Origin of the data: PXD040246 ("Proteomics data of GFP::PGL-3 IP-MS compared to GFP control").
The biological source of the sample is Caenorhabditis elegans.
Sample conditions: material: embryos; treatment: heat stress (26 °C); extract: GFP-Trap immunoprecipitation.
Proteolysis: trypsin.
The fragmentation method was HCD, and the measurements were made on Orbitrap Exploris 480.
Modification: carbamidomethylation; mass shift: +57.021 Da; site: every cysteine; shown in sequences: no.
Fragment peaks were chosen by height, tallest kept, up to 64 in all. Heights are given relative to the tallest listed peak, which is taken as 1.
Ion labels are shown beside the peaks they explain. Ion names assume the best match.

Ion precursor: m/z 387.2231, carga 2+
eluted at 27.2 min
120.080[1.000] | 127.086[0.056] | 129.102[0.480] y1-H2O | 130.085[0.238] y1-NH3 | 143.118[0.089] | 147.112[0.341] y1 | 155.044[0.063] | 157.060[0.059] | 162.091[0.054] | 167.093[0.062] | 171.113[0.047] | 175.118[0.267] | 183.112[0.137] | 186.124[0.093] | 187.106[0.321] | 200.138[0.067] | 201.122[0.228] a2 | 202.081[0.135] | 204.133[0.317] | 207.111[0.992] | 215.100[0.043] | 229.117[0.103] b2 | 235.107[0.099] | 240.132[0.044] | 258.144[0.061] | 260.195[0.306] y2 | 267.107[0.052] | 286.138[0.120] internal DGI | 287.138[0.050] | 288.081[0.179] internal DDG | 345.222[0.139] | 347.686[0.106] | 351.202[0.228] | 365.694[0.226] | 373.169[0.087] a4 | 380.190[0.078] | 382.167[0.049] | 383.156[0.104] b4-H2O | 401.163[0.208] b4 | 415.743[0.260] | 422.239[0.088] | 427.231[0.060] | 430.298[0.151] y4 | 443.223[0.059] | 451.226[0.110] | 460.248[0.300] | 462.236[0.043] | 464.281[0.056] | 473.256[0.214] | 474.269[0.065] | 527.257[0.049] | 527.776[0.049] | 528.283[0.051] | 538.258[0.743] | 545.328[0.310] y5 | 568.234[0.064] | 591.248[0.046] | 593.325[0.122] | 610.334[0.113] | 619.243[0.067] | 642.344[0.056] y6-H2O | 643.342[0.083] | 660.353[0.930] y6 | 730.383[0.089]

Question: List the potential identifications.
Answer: LDDGILK
Assignment confidence: near certain
Competing matches: none